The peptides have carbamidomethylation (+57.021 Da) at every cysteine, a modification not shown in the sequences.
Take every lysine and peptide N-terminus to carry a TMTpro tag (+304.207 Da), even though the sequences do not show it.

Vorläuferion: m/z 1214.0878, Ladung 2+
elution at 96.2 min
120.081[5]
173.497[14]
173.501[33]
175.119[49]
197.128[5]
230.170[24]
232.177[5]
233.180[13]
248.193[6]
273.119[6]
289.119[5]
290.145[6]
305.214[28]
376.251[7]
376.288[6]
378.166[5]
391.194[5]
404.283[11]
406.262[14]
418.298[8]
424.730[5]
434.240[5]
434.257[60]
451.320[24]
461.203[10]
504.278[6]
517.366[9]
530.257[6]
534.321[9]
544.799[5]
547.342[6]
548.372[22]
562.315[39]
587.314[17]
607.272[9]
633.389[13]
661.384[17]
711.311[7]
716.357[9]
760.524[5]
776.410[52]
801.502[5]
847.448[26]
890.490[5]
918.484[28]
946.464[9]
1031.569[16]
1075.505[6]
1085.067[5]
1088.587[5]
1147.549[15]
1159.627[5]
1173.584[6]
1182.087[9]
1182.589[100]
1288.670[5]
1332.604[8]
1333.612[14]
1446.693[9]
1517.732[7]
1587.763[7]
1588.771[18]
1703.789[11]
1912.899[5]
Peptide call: EQVDAALGAEEM[+15.9949]VEMLTDR (tentative, 55%); EQVDAALGAEEMVEM[+15.9949]LTDR (tentative, 40%)
Same sequence; the site is what is uncertain.
Neutral mass: 2426.161 Da
Ions assigned (best match): 175.119 [y1] | 273.119 [y2-NH3] | 290.145 [y2] | 305.214 [tag ion] | 391.194 [y3] | 406.262 [a1] | 434.257 [b1] | 461.203 [internal-MLTD] | 504.278 [y4] | 534.321 [a2] | 562.315 [b2] | 633.389 [a3] | 661.384 [b3] | 776.410 [b4] | 847.448 [b5] | 890.490 [a6] | 918.484 [b6] | 946.464 [y8-CH4SO] | 1031.569 [b7] | 1075.505 [y9-CH4SO] | 1088.587 [b8] | 1159.627 [b9] | 1182.087 [parent-CH4SO²⁺] | 1288.670 [b10] | 1332.604 [y12-CH4SO] | 1587.763 [y15-CH4SO]

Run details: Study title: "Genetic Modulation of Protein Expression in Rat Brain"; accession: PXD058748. Source species: Rattus norvegicus. Brain proteomes of two parental rat strains and 29 HXB/BXH recombinant inbred strains were profiled by TMT-based proteomics to map genetic regulation of protein expression. Runs are fractions of pooled TMT-labelled samples, so individual strains are mixed within each run. Sample conditions: material: whole brain. The protease used was trypsin. Fragmentation by HCD; spectra measured on Orbitrap Fusion.